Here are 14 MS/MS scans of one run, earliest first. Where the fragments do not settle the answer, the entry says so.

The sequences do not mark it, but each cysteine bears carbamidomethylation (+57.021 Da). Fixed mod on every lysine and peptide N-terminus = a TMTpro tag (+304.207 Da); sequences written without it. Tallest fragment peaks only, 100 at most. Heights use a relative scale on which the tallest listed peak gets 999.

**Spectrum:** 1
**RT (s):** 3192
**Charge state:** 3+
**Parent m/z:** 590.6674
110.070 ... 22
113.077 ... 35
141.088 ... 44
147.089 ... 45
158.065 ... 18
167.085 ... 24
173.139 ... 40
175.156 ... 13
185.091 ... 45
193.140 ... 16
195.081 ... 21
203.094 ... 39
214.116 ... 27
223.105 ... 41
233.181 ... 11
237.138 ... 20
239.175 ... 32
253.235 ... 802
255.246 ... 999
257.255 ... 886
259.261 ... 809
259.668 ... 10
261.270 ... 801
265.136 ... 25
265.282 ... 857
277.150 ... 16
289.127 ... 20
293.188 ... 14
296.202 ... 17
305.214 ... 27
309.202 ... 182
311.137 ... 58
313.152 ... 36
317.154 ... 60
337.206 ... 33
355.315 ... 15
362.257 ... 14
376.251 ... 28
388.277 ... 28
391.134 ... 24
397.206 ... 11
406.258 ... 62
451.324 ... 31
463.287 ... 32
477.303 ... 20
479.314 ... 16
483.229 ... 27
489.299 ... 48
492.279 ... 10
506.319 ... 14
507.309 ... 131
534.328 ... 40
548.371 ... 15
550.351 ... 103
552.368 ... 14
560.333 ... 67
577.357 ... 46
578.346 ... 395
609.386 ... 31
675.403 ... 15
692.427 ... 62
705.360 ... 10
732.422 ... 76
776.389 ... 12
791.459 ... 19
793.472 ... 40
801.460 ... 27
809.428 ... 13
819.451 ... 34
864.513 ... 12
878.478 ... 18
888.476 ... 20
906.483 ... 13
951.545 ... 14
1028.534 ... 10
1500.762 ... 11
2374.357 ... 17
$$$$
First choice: TTAPGSSATT[-18.0106]GTK (likely); alternatively TTAPGSSAT[-18.0106]TGTK (long shot)
The fragments leave the site open.
Protein: Cytoskeleton-associated protein 5 (Ckap5, A0A8C2M2M6)
Location: 560-572
Neutral mass: 1768.980 Da
Peak labels for the leading candidate:
m/z 451.324: y1
m/z 552.368: y2
m/z 609.386: y3
m/z 692.427: y4
m/z 793.472: y5
m/z 864.513: y6
m/z 951.545: y7
m/z 406.258: b1
m/z 507.309: b2
m/z 578.346: b3
m/z 675.403: b4
m/z 732.422: b5
m/z 819.451: b6
m/z 906.483: b7
m/z 489.299: b2-H2O
m/z 560.333: b3-H2O
m/z 888.476: b7-H2O
m/z 479.314: a2
m/z 550.351: a3
m/z 791.459: a6
m/z 305.214: cleaved tag

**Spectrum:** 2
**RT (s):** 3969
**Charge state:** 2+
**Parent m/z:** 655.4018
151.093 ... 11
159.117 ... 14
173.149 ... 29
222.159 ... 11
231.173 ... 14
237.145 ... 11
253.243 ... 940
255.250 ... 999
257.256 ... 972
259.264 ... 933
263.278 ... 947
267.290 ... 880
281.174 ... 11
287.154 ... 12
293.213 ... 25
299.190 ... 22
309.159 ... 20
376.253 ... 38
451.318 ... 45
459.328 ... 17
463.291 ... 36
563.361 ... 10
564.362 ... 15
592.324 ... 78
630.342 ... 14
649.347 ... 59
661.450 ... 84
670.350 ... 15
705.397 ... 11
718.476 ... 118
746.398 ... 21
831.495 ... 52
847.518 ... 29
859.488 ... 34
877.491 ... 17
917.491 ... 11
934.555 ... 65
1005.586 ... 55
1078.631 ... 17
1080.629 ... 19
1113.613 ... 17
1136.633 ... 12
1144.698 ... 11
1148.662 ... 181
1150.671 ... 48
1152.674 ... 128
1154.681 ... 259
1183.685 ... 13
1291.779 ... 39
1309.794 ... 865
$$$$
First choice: ASEGPLK (very likely)
Calculated mass: 1308.7898 Da
Bond coverage: 6 of 6
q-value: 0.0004
Neutral mass: 1308.789 Da
Peptide ends: one end was not made by the enzyme
Peak labels:
m/z 451.318: y1
m/z 661.450: y3
m/z 718.476: y4
m/z 847.518: y5
m/z 934.555: y6
m/z 376.253: b1
m/z 592.324: b3
m/z 649.347: b4
m/z 746.398: b5
m/z 859.488: b6
m/z 1309.794: prec

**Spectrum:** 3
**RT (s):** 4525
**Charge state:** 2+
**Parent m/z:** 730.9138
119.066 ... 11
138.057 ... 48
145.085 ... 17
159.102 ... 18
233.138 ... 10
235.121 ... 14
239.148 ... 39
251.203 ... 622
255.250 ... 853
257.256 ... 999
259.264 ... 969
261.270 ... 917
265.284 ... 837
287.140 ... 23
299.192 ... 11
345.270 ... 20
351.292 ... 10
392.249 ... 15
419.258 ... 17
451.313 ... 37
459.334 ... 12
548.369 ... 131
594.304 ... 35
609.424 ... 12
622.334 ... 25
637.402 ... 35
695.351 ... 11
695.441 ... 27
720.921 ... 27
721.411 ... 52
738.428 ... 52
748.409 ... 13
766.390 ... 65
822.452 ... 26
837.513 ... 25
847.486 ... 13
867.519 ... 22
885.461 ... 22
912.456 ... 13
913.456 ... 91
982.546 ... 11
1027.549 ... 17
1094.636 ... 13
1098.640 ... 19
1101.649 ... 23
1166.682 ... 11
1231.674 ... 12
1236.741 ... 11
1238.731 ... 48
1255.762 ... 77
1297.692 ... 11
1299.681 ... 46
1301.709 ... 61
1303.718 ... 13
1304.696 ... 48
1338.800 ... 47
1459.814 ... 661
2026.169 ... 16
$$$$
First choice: SSDTAFPK (very likely)
Calculated mass: 1459.8168 Da
Bond coverage: 7 of 7
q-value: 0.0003
Protein: Aminopeptidase (Erap1, A0A9J7FHF3)
Location: 34-41
Neutral mass: 1459.813 Da
Peptide ends: one end was not made by the enzyme
Peak labels:
m/z 451.313: y1
m/z 548.369: y2
m/z 695.441: y3
m/z 867.519: y5
m/z 982.546: y6
m/z 392.249: b1
m/z 594.304: b3
m/z 695.351: b4
m/z 766.390: b5
m/z 913.456: b6
m/z 885.461: a6

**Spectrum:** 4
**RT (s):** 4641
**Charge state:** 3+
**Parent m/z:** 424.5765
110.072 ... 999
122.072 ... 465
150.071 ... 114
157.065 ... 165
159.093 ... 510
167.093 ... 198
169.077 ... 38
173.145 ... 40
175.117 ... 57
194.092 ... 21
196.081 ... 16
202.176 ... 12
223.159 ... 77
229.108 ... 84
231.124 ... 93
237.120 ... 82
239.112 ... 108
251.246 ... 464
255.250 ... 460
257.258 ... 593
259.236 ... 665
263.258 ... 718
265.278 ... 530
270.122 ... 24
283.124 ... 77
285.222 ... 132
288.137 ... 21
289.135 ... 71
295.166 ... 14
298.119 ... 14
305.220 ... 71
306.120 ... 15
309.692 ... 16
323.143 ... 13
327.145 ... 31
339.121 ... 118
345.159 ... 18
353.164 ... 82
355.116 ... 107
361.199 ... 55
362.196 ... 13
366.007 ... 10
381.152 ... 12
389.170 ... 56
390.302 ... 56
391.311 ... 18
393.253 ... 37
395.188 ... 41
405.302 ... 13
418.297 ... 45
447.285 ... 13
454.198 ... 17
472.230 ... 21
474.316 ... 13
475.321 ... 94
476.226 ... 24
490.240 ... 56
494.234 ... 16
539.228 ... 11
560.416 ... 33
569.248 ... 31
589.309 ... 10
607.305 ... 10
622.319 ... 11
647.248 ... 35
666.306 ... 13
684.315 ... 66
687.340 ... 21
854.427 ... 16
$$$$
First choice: LGLGHEWR (likely)
Neutral mass: 1270.708 Da
Peak labels:
m/z 175.117: y1
m/z 361.199: y2
m/z 490.240: y3
m/z 684.315: y5
m/z 854.427: y7
m/z 418.297: b1
m/z 475.321: b2
m/z 472.230: y3-H2O
m/z 666.306: y5-H2O
m/z 390.302: a1
m/z 560.416: a3
m/z 110.072: immonium H
m/z 159.093: immonium W

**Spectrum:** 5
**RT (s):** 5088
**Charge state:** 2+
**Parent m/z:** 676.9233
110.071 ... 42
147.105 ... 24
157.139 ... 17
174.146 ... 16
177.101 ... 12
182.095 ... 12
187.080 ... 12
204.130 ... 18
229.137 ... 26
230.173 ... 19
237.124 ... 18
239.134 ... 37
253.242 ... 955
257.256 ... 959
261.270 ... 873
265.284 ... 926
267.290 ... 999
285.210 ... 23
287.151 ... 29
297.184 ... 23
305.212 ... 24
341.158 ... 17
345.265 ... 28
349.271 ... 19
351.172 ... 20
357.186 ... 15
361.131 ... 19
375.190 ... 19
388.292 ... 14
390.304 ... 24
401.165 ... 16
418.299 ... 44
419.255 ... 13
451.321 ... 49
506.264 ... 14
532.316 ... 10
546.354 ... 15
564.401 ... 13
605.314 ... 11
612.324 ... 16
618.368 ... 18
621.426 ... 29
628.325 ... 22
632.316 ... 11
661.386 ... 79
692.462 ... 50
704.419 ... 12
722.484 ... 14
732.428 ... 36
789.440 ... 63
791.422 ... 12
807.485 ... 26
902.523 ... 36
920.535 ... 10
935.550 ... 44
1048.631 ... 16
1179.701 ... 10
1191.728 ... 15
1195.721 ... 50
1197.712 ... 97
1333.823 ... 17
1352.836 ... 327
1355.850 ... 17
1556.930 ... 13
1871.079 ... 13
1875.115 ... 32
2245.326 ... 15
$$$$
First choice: LQDAGIK (very likely)
Calculated mass: 1351.8320 Da
Bond coverage: 6 of 6
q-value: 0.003
Neutral mass: 1351.832 Da
Peptide ends: one end was not made by the enzyme
Peak labels:
m/z 451.321: y1
m/z 564.401: y2
m/z 621.426: y3
m/z 692.462: y4
m/z 807.485: y5
m/z 935.550: y6
m/z 418.299: b1
m/z 546.354: b2
m/z 661.386: b3
m/z 732.428: b4
m/z 789.440: b5
m/z 902.523: b6
m/z 390.304: a1
m/z 1352.836: prec
m/z 305.212: cleaved tag

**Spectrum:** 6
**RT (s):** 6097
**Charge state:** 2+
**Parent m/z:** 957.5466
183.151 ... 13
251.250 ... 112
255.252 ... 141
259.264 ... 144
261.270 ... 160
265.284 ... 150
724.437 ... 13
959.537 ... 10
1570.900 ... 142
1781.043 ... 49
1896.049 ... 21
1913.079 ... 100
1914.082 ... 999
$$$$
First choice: AAYLQETGKPLD (toss-up)
Neutral mass: 1913.079 Da
Peak labels:
m/z 1570.900: b9
m/z 1781.043: b11
m/z 1914.082: prec

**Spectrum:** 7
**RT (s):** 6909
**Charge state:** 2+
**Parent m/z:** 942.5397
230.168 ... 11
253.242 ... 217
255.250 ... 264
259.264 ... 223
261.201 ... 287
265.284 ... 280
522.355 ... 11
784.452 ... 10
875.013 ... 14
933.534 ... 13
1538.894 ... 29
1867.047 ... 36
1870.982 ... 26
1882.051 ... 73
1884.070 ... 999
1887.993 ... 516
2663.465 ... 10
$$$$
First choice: PELTQQVFDAK (toss-up)
Neutral mass: 1883.065 Da
Peak labels:
m/z 522.355: y2
m/z 784.452: y4
m/z 933.534: prec-H2O++
m/z 1884.070: prec

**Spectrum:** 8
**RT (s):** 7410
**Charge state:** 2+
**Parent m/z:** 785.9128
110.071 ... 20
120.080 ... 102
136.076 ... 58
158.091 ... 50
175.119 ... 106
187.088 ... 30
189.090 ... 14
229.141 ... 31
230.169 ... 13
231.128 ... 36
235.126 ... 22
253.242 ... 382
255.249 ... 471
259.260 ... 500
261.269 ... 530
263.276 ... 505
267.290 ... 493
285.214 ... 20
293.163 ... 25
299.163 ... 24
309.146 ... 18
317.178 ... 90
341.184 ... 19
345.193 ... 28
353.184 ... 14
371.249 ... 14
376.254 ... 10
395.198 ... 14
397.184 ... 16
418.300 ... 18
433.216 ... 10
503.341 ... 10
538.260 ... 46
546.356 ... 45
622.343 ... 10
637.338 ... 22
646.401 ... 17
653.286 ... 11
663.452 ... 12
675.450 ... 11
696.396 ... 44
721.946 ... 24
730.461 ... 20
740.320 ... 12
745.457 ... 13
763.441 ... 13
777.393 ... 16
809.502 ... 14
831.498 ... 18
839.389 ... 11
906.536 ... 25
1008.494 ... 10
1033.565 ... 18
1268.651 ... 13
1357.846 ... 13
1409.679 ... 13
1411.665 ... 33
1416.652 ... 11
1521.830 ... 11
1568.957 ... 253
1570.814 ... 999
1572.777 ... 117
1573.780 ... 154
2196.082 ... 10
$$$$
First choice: IQWVSDFSER (very likely)
Calculated mass: 1569.8112 Da
Bond coverage: 7 of 9
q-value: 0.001
Neutral mass: 1569.811 Da
Peptide ends: one end was not made by the enzyme
Peak labels:
m/z 175.119: y1
m/z 538.260: y4
m/z 653.286: y5
m/z 740.320: y6
m/z 839.389: y7
m/z 418.300: b1
m/z 546.356: b2
m/z 831.498: b4
m/z 1033.565: b6
m/z 158.091: y1-NH3
m/z 777.393: prec-NH3++
m/z 1570.814: prec
m/z 120.080: immonium F

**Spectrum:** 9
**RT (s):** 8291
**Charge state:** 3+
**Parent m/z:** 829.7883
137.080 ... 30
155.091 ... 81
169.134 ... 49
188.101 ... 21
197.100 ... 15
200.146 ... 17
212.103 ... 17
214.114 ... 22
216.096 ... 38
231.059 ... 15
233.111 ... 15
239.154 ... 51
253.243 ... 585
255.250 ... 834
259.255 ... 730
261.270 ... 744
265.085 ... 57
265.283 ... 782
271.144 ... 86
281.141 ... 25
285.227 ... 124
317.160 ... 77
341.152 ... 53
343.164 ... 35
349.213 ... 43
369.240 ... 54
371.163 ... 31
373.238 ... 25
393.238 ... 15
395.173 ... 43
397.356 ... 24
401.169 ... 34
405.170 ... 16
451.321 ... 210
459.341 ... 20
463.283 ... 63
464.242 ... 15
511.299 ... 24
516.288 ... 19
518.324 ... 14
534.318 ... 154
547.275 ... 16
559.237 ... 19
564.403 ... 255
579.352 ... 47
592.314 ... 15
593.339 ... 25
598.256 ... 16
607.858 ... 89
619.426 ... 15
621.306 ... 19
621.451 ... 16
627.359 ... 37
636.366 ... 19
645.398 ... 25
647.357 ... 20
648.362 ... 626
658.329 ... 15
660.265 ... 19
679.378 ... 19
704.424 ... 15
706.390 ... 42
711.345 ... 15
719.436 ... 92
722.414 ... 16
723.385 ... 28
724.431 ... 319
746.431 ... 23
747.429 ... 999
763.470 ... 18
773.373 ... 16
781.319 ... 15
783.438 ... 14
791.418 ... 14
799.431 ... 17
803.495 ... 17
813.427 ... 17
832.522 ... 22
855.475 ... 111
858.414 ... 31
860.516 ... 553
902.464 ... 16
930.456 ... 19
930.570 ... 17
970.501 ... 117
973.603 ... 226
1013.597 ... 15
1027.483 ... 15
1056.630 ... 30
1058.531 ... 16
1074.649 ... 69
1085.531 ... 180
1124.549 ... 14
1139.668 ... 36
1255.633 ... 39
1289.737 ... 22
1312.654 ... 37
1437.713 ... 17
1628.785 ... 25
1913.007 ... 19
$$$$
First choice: TGANVILTTGGIDDMCLK (near certain)
Calculated mass: 2486.3370 Da
Bond coverage: 16 of 17
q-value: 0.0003
Protein: T-complex protein 1 subunit alpha (TCP1, P18279)
Location: 281-298
Neutral mass: 2486.343 Da
Peptide ends: one end was not made by the enzyme
Peak labels:
m/z 451.321: y1
m/z 564.403: y2
m/z 724.431: y3
m/z 855.475: y4
m/z 970.501: y5
m/z 1085.531: y6
m/z 1255.633: y8
m/z 1312.654: y9
m/z 463.283: b2
m/z 534.318: b3
m/z 648.362: b4
m/z 747.429: b5
m/z 860.516: b6
m/z 973.603: b7
m/z 1074.649: b8
m/z 1289.737: b11
m/z 1056.630: b8-H2O
m/z 719.436: a5
m/z 832.522: a6
m/z 216.096: int(TGG)
m/z 231.059: int(DD)
m/z 401.169: int(GIDD)

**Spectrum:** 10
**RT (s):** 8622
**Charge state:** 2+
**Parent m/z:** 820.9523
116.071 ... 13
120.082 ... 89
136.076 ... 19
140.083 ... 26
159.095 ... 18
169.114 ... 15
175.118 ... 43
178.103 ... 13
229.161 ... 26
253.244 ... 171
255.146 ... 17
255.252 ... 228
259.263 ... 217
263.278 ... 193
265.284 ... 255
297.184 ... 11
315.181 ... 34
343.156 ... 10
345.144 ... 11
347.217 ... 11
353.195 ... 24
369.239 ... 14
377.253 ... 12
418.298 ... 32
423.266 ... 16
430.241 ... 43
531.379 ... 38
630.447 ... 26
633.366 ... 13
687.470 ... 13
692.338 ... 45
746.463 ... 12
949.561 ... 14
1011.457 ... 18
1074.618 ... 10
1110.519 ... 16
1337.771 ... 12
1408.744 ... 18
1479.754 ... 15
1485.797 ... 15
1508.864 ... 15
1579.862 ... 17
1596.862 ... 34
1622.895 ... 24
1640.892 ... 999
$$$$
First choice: LIVGFDFDGTPR (very likely)
Calculated mass: 1639.8894 Da
Bond coverage: 7 of 11
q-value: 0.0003
Neutral mass: 1639.890 Da
Peptide ends: one end was not made by the enzyme
Peak labels:
m/z 175.118: y1
m/z 430.241: y4
m/z 692.338: y6
m/z 1011.457: y9
m/z 1110.519: y10
m/z 418.298: b1
m/z 531.379: b2
m/z 630.447: b3
m/z 687.470: b4
m/z 949.561: b6
m/z 255.146: y2-NH3
m/z 1640.892: prec
m/z 120.082: immonium F

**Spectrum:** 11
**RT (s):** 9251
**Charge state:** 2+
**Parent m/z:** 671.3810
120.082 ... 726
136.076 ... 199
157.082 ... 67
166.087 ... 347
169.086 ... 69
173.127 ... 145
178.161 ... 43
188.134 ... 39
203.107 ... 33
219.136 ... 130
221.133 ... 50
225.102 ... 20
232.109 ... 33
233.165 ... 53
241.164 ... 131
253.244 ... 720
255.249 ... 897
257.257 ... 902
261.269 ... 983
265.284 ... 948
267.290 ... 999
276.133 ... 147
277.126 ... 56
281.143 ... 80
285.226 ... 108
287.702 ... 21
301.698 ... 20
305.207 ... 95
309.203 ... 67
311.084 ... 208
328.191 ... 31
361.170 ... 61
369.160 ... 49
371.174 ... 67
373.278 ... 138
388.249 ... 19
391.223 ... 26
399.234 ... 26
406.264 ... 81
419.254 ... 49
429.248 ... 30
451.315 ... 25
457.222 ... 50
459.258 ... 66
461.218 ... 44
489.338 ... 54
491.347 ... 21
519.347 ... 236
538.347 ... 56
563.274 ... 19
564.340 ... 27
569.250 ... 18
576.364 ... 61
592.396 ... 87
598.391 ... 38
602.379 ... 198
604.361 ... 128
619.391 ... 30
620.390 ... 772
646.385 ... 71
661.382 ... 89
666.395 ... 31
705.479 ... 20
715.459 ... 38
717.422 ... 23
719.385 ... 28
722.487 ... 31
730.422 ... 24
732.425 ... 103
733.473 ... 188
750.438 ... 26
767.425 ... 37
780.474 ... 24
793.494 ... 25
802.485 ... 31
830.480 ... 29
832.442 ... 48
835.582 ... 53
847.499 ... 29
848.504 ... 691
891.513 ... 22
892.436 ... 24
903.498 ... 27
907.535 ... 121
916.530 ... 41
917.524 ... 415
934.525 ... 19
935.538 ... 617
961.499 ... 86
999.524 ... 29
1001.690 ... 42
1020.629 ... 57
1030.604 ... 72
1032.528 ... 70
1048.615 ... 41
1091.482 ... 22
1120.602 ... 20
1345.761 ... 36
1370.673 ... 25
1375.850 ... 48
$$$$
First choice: TLTIDSIQF (near certain)
Calculated mass: 1340.7512 Da
Bond coverage: 8 of 8
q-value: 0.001
Protein: Carnitine O-palmitoyltransferase 2, mitochondrial (Cpt2, G3GTN3)
Location: 441-449
Neutral mass: 1340.747 Da
Peptide ends: one end was not made by the enzyme
Peak labels:
m/z 166.087: y1
m/z 406.264: b1
m/z 519.347: b2
m/z 620.390: b3
m/z 733.473: b4
m/z 848.504: b5
m/z 935.538: b6
m/z 1048.615: b7
m/z 276.133: y2-H2O
m/z 602.379: b3-H2O
m/z 715.459: b4-H2O
m/z 830.480: b5-H2O
m/z 917.524: b6-H2O
m/z 1030.604: b7-H2O
m/z 491.347: a2
m/z 592.396: a3
m/z 705.479: a4
m/z 1020.629: a7
m/z 120.082: immonium F

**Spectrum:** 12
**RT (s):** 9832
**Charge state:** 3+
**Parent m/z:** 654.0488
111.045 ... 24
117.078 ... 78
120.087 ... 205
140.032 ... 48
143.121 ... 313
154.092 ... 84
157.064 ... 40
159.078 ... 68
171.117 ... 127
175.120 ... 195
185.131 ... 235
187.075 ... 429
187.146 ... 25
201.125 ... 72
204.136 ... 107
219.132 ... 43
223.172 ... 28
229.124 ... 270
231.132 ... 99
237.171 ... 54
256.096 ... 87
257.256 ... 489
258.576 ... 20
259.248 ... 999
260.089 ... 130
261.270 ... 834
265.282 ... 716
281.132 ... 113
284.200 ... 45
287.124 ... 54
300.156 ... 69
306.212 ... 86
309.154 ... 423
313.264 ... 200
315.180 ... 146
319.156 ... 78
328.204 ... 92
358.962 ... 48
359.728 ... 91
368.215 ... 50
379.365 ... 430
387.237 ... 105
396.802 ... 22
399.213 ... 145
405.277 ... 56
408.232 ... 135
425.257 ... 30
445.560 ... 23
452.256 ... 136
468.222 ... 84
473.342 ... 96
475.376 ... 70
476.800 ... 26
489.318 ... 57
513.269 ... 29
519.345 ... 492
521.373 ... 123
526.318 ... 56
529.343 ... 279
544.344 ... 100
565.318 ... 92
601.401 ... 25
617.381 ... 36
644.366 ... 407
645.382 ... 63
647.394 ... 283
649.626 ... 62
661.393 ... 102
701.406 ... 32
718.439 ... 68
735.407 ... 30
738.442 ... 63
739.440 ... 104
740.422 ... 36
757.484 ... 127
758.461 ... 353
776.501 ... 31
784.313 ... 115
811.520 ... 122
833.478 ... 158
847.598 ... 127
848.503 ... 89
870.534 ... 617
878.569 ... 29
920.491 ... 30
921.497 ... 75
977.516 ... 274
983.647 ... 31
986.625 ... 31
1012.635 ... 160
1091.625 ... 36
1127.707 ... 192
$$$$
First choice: TLQADSGLLLDALVAR (near certain)
Calculated mass: 1959.1325 Da
Bond coverage: 10 of 15
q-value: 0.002
Neutral mass: 1959.125 Da
Peptide ends: one end was not made by the enzyme
Peak labels:
m/z 175.120: y1
m/z 529.343: y5
m/z 644.366: y6
m/z 870.534: y8
m/z 519.345: b2
m/z 647.394: b3
m/z 718.439: b4
m/z 833.478: b5
m/z 920.491: b6
m/z 977.516: b7
m/z 229.124: y2-NH3
m/z 328.204: y3-NH3
m/z 739.440: y7-H2O
m/z 740.422: y7-NH3
m/z 701.406: b4-NH3
m/z 300.156: int(LDA)

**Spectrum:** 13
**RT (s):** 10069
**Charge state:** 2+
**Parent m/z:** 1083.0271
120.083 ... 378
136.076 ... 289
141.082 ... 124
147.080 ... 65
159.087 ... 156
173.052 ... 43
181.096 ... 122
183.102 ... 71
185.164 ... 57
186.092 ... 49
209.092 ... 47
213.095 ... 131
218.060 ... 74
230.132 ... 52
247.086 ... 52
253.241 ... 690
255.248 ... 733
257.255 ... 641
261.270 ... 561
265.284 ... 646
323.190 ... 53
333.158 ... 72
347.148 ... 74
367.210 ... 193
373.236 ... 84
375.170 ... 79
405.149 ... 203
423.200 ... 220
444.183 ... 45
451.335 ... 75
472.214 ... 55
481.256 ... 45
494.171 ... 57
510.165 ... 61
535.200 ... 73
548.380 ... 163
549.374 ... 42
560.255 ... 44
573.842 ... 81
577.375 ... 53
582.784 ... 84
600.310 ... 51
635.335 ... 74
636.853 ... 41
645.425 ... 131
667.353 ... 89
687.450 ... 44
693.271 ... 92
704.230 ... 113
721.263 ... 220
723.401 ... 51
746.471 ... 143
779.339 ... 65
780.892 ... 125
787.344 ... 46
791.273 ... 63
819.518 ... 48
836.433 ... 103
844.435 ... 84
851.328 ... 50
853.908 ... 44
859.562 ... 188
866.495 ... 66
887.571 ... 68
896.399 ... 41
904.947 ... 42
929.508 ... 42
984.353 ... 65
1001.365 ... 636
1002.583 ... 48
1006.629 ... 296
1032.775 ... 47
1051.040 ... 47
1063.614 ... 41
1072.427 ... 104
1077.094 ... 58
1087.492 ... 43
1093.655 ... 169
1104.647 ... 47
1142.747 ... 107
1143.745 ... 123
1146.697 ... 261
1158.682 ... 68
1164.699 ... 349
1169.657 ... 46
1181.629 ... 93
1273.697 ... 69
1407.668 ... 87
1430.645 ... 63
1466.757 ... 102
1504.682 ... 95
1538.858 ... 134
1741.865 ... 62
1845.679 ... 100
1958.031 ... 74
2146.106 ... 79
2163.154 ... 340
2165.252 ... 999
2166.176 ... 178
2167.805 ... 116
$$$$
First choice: QLVTLFSAPNYCGEFD (likely)
Neutral mass: 2164.040 Da
Peak labels:
m/z 1001.365: y8
m/z 645.425: b3
m/z 746.471: b4
m/z 859.562: b5
m/z 1006.629: b6
m/z 1093.655: b7
m/z 1164.699: b8
m/z 1538.858: b11
m/z 984.353: y8-NH3
m/z 1146.697: b8-H2O
m/z 494.171: int(CGEF)
m/z 510.165: int(YCGE)
m/z 535.200: int(PNYC)
m/z 721.263: int(PNYCGE)
m/z 120.083: immonium F
m/z 136.076: immonium Y

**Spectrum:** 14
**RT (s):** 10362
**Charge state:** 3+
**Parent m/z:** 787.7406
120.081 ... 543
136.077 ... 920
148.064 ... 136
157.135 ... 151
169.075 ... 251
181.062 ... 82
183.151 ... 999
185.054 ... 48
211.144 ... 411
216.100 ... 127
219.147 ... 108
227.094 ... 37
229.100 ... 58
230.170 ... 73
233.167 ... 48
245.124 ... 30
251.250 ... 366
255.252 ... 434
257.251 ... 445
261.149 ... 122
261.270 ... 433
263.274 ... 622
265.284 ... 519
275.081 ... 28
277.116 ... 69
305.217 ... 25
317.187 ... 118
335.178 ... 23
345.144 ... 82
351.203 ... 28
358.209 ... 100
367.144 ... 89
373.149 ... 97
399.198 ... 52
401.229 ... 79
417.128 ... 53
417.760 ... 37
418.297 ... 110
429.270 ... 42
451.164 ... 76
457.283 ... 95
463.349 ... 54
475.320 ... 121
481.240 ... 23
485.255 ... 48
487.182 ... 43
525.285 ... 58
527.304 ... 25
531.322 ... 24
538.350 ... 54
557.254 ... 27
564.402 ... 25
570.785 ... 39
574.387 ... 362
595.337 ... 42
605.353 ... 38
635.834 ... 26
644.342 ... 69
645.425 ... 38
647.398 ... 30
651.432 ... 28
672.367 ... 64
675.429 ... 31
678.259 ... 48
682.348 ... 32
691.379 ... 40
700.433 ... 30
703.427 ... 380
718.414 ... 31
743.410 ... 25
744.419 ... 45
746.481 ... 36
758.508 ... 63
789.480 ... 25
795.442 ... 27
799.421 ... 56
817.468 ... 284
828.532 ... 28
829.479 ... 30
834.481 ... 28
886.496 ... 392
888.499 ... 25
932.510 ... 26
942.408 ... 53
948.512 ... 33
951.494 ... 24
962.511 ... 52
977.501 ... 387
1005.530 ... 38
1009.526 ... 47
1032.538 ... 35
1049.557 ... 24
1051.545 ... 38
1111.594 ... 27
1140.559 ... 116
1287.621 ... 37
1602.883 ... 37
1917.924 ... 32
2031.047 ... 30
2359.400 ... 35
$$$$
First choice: LGVENCYFPIFVSQAALE (near certain)
Calculated mass: 2360.2047 Da
Bond coverage: 9 of 17
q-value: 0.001
Neutral mass: 2360.200 Da
Peptide ends: one end was not made by the enzyme
Peak labels:
m/z 261.149: y2
m/z 418.297: b1
m/z 475.320: b2
m/z 574.387: b3
m/z 703.427: b4
m/z 817.468: b5
m/z 977.501: b6
m/z 1140.559: b7
m/z 1287.621: b8
m/z 675.429: a4
m/z 789.480: a5
m/z 358.209: int(FPI)
m/z 457.283: int(PIFV)
m/z 672.367: int(PIFVSQ)
m/z 120.081: immonium F
m/z 136.077: immonium Y

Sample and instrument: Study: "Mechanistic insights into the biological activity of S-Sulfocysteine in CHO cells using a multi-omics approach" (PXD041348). The sample was prepared from Cricetulus griseus. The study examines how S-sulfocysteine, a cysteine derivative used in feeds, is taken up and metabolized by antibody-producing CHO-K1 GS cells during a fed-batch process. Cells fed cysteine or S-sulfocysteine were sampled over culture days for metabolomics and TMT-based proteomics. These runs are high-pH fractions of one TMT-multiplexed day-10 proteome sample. The sample: run type: fraction series; strain: CHO-K1 GS; material: cells; extract: tryptic peptides, high pH reversed-phase fraction; fraction: fraction 3. Proteins were cut into peptides with trypsin. The instrument used was timsTOF Pro.